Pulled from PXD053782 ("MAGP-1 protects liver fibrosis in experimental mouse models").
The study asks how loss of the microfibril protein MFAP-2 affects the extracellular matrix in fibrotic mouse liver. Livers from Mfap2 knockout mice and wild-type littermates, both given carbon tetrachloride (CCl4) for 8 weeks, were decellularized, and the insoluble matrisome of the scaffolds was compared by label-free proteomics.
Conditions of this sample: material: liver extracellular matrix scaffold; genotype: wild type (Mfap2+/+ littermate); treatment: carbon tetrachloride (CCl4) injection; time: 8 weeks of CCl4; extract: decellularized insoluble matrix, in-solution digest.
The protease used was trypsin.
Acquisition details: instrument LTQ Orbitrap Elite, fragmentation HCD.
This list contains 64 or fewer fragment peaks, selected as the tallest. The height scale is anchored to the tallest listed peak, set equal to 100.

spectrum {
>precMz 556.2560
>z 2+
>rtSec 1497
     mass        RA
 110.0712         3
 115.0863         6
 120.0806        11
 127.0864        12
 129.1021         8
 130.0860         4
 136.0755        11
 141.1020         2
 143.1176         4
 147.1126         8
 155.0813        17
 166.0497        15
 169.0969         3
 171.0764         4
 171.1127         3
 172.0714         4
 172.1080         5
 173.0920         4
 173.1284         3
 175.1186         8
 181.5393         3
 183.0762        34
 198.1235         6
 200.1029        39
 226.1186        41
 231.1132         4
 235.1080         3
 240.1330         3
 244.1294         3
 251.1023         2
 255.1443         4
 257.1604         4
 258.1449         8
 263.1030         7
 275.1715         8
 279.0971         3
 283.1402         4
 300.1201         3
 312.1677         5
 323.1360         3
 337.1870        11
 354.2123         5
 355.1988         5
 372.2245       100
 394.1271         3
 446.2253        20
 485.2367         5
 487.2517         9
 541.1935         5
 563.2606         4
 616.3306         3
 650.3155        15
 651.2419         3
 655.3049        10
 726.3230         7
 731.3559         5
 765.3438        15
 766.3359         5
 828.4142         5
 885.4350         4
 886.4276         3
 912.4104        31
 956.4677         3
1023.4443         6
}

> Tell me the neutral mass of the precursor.
Multiplying (m/z − 1.00728) by 2 gives a neutral mass of 1110.497 Da.

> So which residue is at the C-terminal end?
Lysine, written K.

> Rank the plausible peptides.
* AQFDYDPQK 99%

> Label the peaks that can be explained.
y1 = 147.1126, y2 = 275.1715, y3 = 372.2245, y4 = 487.2517, y4++ = 244.1294, y5 = 650.3155, y6 = 765.3438, y7 = 912.4104, b2 = 200.1029, y1-H2O = 129.1021, y1-NH3 = 130.0860, y2-H2O = 257.1604, y2-NH3 = 258.1449, y3-H2O = 354.2123, y3-NH3 = 355.1988, y8-NH3 = 1023.4443, b2-NH3 = 183.0762, a2 = 172.1080, int. PQ-CO = 198.1235, int. PQ = 226.1186, int. FD-CO = 235.1080, int. DY-CO = 251.1023, int. FD = 263.1030, int. DY = 279.0971, int. DYD = 394.1271, int. FDYD = 541.1935, Imm-F = 120.0806, Imm-Y = 136.0755

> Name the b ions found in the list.
b2.

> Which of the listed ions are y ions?
y1, y2, y3, y4, y5, y6 and y7.

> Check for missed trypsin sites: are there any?
No missed cleavages.

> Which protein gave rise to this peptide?
55 kDa erythrocyte membrane protein (Mpp1, P70290), residues 165 to 173.